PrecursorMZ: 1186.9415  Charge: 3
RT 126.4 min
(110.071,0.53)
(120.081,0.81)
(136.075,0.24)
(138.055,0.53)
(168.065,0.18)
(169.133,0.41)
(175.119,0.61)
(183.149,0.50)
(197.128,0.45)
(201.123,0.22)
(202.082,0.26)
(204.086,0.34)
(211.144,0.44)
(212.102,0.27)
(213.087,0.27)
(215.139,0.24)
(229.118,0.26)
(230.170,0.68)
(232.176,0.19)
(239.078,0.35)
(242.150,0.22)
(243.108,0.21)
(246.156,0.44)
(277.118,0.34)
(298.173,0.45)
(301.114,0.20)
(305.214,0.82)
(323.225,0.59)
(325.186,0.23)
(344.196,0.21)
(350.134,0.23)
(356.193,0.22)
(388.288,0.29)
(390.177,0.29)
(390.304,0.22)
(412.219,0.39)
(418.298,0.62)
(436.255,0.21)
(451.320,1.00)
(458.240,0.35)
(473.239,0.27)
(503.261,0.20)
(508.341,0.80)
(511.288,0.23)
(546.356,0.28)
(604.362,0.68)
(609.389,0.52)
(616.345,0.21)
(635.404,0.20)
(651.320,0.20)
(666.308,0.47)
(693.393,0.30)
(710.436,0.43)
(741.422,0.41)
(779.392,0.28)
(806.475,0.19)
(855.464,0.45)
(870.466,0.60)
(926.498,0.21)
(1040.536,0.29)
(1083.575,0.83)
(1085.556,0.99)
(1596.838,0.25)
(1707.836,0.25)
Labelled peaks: {"y1": 451.320, "y7": 1085.556, "cleaved tag": 305.214, "imm. F": 120.081, "y2": 508.341, "y5": 870.466, "y3": 609.389, "internal PLS": 298.173, "y4": 710.436, "internal PLSN": 412.219, "b4": 390.177, "internal PVFE": 473.239, "internal QPV": 325.186, "internal PLSNV": 511.288, "internal SFD": 350.134, "internal GGQL": 356.193, "b6": 616.345, "internal PVF": 344.196, "internal GGQ": 243.108, "b5": 503.261, "internal GDQ": 301.114}
Rank 1: FGGQLLSFDIGDQPVFEIPLSNVSQC[Carbamidomethyl]TTGK[TMTpro], 0.90
Modified residues: carbamidomethylation on C26 and a TMTpro tag on K30
Formula: C153[13C]7H249N37[15N]2O50S
Calculated mass: 3557.8037 Da
Backbone bonds with an ion: 9 of 29
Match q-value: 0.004
Protein's organism: Mus musculus
Observed mass: 3557.803 Da

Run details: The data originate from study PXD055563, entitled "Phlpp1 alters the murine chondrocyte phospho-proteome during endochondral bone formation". This one is from Mus musculus. Proteins were subjected to digestion with trypsin. Instrument = Orbitrap Fusion Lumos.